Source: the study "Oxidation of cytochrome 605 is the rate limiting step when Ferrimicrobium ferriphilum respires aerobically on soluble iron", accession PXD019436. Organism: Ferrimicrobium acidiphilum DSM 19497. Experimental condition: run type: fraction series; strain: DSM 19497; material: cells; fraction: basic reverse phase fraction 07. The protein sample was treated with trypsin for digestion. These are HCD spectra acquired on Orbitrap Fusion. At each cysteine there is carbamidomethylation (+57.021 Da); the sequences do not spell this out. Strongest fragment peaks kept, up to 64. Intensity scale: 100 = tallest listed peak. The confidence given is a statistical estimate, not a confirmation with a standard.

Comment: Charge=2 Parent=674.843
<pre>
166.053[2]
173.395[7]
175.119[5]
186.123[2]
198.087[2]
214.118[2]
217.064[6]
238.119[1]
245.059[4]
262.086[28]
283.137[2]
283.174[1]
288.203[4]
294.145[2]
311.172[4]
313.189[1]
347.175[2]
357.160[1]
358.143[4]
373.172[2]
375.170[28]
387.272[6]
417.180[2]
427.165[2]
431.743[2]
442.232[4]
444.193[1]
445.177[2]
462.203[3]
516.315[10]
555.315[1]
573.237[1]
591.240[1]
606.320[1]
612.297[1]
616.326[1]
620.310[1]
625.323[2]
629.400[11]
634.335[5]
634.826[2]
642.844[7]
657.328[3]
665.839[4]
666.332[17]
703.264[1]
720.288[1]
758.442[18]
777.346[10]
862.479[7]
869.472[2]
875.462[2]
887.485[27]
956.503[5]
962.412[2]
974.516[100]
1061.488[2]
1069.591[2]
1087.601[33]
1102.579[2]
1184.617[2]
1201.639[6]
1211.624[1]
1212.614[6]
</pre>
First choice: M(ox)NLSEELEVIR
Confidence: almost certain, 99%
PTMs: oxidation on M1 | Molecular formula: C56H97N15O21S | Monoisotopic mass: 1347.6704 Da | Share of listed intensity explained: 80% | Protein: SPBc2 prophage-derived glycosyltransferase SunS (sunS1, A0A0D8FWE2) | Protein positions: 1-11 | Taxon: Ferrimicrobium acidiphilum | Neutral mass: 1347.671 Da | Order not fixed by the main ion series: none
Peak annotations: [(175.119, "y1"), (198.087, "b2-CH4SO"), (245.059, "b2-NH3"), (262.086, "b2"), (288.203, "y2"), (311.172, "b3-CH4SO"), (347.175, "a3"), (357.160, "b3-H2O"), (358.143, "b3-NH3"), (375.170, "b3"), (387.272, "y3"), (444.193, "b4-H2O"), (445.177, "b4-NH3"), (462.203, "b4"), (516.315, "y4"), (573.237, "b5-H2O"), (591.240, "b5"), (629.400, "y5"), (642.844, "prec-CH4SO++"), (665.839, "prec-H2O++"), (666.332, "prec-NH3++"), (703.264, "b6-NH3"), (720.288, "b6"), (758.442, "y6"), (869.472, "y7-H2O"), (887.485, "y7"), (956.503, "y8-H2O"), (962.412, "b8"), (974.516, "y8"), (1061.488, "b9"), (1069.591, "y9-H2O"), (1087.601, "y9"), (1184.617, "y10-NH3"), (1201.639, "y10")]